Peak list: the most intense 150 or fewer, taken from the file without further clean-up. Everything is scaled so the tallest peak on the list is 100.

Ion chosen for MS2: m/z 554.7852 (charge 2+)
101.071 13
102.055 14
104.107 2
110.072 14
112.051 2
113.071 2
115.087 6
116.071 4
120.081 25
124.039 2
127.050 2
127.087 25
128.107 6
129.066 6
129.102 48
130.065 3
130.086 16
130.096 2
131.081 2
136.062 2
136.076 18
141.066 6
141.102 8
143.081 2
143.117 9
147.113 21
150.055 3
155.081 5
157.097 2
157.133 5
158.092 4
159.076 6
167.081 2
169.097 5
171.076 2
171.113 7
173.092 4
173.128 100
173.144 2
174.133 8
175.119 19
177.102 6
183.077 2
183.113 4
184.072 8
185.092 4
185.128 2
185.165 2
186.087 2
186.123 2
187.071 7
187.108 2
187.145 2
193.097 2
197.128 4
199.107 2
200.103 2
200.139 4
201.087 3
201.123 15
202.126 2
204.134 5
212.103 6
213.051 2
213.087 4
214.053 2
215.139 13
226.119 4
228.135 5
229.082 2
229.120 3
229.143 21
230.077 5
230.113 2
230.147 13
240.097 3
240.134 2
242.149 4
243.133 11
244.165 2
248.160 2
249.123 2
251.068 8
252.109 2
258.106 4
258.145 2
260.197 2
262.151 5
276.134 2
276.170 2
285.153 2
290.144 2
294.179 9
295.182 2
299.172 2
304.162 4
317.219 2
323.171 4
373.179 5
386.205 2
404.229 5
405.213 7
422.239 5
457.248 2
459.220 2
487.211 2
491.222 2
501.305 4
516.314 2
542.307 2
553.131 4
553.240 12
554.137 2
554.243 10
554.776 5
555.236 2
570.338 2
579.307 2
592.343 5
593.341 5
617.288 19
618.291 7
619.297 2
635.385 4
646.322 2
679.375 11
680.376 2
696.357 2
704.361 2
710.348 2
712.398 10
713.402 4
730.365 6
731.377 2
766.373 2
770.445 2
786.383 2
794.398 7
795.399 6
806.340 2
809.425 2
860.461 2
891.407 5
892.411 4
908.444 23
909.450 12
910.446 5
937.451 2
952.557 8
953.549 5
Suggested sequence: SINDSGLQFK
Assignment confidence: 0.99
Mods: none; Formula: C48H77N13O17; Calculated mass: 1107.5560 Da; Bond coverage: 7 of 9; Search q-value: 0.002; From protein: K Homology domain-containing protein (D9Q98_007915, A0A9D4THU8); Location: 85-94; Observed mass: 1107.556 Da
Fragment ions:
- y1, 147.11
- y2, 294.18
- y3, 422.24
- y5, 592.34
- y6, 679.38
- y7, 794.40
- y8, 908.44
- b2, 201.12
- y1-18, 129.10
- y1-17, 130.09
- y2-18, 276.17
- y3-18, 404.23
- y3-17, 405.21
- b2-18, 183.11
- a2, 173.13
- SGL-18 internal, 240.13
- SGL internal, 258.15
- GLQ internal, 299.17
- SGLQ internal, 386.21
- imm Q, 101.07
- imm F, 120.08
- a2 13C, 174.13
- b2 13C, 202.13
- y2 13C, 295.18
- y6 13C, 680.38
- y7 13C, 795.40
- y8 13C, 909.45
- y8 13C2, 910.45

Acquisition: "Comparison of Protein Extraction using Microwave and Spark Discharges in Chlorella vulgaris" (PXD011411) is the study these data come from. Sample: Chlorella vulgaris. The study compares protein extraction from the green alga Chlorella vulgaris by classical microwave treatment and by a self-developed spark discharge (plasma), and looks at protein modifications to judge which method is gentler. Proteins were recovered from the supernatant and the pellet, processed either directly after treatment or after 2 h incubation on ice. The sample: material: whole cells; treatment: spark discharge; extract: pellet; time: directly processed. Peptides were generated by digestion with trypsin. Fragment spectra were generated by HCD and measured on Q Exactive.